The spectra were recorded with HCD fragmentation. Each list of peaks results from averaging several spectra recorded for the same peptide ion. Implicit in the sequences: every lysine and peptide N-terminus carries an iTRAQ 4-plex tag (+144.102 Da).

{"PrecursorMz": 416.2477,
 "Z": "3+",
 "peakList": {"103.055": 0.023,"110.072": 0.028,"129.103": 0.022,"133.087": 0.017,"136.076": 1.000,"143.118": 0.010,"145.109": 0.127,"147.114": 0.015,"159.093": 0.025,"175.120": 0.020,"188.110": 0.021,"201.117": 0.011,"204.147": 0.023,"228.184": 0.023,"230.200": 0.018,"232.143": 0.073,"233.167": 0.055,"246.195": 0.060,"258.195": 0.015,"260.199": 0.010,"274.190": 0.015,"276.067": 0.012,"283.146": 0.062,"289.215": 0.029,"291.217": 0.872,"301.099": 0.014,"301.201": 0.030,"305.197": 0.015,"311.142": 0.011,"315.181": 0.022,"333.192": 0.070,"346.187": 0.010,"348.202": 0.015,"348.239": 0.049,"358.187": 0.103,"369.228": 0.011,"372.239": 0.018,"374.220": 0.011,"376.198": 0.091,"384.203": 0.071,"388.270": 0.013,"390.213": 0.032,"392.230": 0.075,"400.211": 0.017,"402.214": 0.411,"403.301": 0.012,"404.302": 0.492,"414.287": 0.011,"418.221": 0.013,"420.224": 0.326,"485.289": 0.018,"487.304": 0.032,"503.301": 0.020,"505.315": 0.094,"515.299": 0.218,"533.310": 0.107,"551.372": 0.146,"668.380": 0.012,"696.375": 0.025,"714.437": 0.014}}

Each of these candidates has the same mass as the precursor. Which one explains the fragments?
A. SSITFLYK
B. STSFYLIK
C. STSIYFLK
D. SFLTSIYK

C, which is STSIYFLK.

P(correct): 99%
Fragment matches:
m/z 291.217: y1
m/z 404.302: y2
m/z 551.372: y3
m/z 714.437: y4
m/z 232.143: b1
m/z 333.192: b2
m/z 420.224: b3
m/z 533.310: b4
m/z 696.375: b5
m/z 274.190: y1-NH3
m/z 315.181: b2-H2O
m/z 402.214: b3-H2O
m/z 515.299: b4-H2O
m/z 204.147: a1
m/z 305.197: a2
m/z 392.230: a3
m/z 505.315: a4
m/z 668.380: a5
m/z 283.146: internal YF-CO
m/z 311.142: internal YF
m/z 136.076: imm. Y
m/z 145.109: cleaved tag